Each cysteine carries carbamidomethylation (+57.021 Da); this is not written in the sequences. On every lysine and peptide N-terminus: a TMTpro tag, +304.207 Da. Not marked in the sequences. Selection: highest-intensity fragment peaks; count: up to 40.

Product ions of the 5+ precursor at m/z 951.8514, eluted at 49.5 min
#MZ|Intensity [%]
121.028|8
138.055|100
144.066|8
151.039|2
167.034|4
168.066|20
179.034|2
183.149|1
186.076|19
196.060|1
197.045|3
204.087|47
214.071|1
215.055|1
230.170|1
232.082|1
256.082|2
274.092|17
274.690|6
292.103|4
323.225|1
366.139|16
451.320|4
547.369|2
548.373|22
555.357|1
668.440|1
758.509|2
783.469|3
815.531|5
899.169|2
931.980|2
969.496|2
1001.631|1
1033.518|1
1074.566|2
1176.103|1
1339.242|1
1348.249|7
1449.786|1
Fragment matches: no assignments
Peptide candidates: unassigned

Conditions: organism=Homo sapiens. The digesting enzyme was trypsin. Fragmentation: HCD; instrument: Orbitrap Ascend.